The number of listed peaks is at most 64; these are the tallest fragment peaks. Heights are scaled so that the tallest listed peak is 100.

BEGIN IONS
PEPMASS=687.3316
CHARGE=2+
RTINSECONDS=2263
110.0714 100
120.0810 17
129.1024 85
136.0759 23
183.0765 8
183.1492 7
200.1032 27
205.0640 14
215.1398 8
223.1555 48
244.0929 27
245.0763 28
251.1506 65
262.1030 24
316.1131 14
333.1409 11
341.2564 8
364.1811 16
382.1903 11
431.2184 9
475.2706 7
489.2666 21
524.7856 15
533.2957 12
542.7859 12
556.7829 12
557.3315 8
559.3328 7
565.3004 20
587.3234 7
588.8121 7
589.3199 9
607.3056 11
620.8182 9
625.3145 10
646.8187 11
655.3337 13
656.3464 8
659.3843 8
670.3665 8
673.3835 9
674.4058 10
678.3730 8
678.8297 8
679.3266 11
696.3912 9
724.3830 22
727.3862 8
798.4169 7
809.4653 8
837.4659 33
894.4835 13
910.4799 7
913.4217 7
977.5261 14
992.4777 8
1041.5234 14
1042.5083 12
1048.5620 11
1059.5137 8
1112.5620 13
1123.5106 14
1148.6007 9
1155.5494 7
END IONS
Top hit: HLMKDVLGM(ox)AQD
Reliability: 0.99
Chemical formula: C57H96N16O19S2 | Calculated mass: 1372.6479 Da | Intensity explained: 58% | Bonds covered: 9 of 11 | Source protein: 6-phosphogluconate dehydrogenase, decarboxylating (PGD, P52209) | Residues: 203-214 | Observed mass: 1372.649 Da | Order not shown by the fragments: H1-L2, K4-D5
Labelled peaks: 110.0714 is H immonium, 200.1032 is int. AQ, 205.0640 is int. GM(ox), 223.1555 is a2, 244.0929 is y2-H2O, 245.0763 is y2-NH3, 251.1506 is b2, 262.1030 is y2, 316.1131 is y3-NH3, 333.1409 is y3, 364.1811 is b3-H2O, 382.1903 is b3, 556.7829 is b10++, 607.3056 is b5-H2O, 620.8182 is b11++, 625.3145 is b5, 655.3337 is p-CH4SO++, 696.3912 is a6, 724.3830 is b6, 837.4659 is b7, 894.4835 is b8, 977.5261 is b9-CH4SO, 992.4777 is y9, 1041.5234 is b9, 1048.5620 is b10-CH4SO, 1059.5137 is y10-CH4SO, 1112.5620 is b10, 1123.5106 is y10

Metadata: The study's record names Escherichia coli and Homo sapiens. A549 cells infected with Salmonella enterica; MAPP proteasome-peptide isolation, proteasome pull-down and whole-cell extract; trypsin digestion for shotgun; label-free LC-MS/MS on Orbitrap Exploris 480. The sample: strain: A549; material: cells. These are peptides measured without any protease digest. Recorded with HCD fragmentation (instrument: Orbitrap Exploris 480).